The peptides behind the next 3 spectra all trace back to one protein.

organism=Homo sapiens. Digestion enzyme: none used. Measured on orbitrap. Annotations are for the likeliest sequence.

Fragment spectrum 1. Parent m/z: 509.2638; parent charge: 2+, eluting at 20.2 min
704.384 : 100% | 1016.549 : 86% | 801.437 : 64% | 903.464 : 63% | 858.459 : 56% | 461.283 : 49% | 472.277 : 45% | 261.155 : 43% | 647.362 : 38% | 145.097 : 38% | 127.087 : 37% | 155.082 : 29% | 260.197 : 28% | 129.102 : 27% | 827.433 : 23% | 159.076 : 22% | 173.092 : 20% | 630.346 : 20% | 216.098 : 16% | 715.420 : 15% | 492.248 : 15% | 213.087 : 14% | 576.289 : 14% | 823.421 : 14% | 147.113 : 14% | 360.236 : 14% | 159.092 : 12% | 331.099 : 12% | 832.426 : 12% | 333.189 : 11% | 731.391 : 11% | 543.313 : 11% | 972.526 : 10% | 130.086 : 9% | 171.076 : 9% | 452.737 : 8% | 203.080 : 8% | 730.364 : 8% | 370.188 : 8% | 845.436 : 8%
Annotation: 147.113 -> y1 +K, 260.197 -> y2 +L, 472.277 -> y4 +PD, 543.313 -> y5 +A, 630.346 -> y6 +S, 731.391 -> y7 +T, 845.436 -> y8 +N, 173.092 -> b2 +AT, 129.102 -> y1-H2O, 130.086 -> y1-NH3, 827.433 -> y8-H2O, 155.082 -> b2-H2O, 145.097 -> a2
Likeliest peptide: ATNTSAPDLK (prob. 99%)

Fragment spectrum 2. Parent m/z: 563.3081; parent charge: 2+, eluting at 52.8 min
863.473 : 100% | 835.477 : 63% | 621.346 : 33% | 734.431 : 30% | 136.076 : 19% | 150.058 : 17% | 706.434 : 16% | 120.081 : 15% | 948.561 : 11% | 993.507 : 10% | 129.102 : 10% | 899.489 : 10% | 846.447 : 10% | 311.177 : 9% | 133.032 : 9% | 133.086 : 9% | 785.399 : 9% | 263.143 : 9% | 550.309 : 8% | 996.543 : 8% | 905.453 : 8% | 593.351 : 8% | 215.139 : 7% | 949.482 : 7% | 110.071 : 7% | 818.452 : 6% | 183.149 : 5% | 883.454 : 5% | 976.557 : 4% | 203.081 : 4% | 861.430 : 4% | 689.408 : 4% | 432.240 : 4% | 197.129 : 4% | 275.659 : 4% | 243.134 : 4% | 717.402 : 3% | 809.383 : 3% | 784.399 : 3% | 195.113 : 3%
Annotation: 150.058 -> y1 +M, 263.143 -> y2 +I, 550.309 -> b5, 275.659 -> b5²⁺, 621.346 -> b6 +A, 311.177 -> b6²⁺, 734.431 -> b7 +L, 863.473 -> b8 +E, 432.240 -> b8²⁺, 976.557 -> b9 +I, 717.402 -> b7-NH3, 846.447 -> b8-NH3, 593.351 -> a6, 706.434 -> a7, 835.477 -> a8, 948.561 -> a9, 195.113 -> int. PP, 215.139 -> int. LE-CO, 243.134 -> int. LE
Likeliest peptide: RPPAQALEIM (prob. 99%)

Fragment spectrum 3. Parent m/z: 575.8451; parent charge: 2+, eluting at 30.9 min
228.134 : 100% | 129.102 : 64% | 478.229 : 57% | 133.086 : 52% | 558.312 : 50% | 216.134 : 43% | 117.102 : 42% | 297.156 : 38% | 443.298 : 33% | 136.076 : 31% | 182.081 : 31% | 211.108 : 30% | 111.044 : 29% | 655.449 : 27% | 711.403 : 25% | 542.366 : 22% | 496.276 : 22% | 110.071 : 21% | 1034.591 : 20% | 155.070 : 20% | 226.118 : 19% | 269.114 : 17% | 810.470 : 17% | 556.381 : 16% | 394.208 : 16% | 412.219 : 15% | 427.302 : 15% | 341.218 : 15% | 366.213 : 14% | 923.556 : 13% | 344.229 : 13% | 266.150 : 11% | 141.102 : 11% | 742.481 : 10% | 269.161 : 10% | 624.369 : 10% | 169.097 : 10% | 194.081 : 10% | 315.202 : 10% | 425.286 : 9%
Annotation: 182.081 -> y1 +Y, 269.114 -> y2 +S, 496.276 -> y4 +KV, 624.369 -> y5 +K, 711.403 -> y6 +S, 810.470 -> y7 +V, 923.556 -> y8 +I, 228.134 -> b2 +VQ, 341.218 -> b3 +I, 1034.591 -> y9-NH3, 211.108 -> b2-NH3, 315.202 -> int. VSK, 344.229 -> int. SKK, 443.298 -> int. VSKK, 136.076 -> Y immonium
Likeliest peptide: VQIVSKKVSY (prob. 99%)

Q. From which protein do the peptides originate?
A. Microtubule-associated protein 4 (MAP4, P27816).

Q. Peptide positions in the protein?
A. RPPAQALEIM (233-242), ATNTSAPDLK (924-933), VQIVSKKVSY (992-1001).

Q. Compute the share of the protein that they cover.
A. 30 of 1152 residues, which is 3%.